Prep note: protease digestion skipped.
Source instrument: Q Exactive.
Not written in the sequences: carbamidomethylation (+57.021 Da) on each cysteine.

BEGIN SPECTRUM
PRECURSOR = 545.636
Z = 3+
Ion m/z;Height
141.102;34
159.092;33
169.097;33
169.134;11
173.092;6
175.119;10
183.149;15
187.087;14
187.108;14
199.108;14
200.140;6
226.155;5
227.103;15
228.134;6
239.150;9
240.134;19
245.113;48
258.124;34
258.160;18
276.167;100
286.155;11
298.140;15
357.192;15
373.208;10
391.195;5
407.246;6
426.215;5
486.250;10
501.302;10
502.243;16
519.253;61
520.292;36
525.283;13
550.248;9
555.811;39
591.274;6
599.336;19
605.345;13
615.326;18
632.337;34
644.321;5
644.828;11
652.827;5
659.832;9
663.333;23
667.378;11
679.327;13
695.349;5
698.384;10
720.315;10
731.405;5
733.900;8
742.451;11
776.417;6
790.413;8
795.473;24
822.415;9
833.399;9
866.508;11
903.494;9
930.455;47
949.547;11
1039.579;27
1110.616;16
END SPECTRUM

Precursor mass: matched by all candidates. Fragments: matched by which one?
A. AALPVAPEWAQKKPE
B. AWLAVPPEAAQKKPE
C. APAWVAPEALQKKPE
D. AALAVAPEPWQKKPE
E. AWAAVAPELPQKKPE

The answer is C, APAWVAPEALQKKPE. Matches (b and y ions) = 4 for A, 5 for B, 18 for C, 4 for D and 5 for E.

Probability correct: 99%
Annotated peaks: 141.102 (a2+), 159.092 (immonium W), 169.097 (b2+), 187.108 (y3++), 227.103 (y2-H2O+), 240.134 (b3+), 245.113 (y2+), 298.140 (int(APE)), 357.192 (int(AWV)), 373.208 (y3+), 407.246 (y7++), 426.215 (b4+), 501.302 (y4+), 520.292 (y9++), 525.283 (b5+), 555.811 (y10++), 605.345 (y11++), 667.378 (int(PEALQK)), 698.384 (y12++), 733.900 (y13++), 742.451 (y6+), 795.473 (y7-H2O+), 822.415 (b8+), 1039.579 (y9+), 1110.616 (y10+)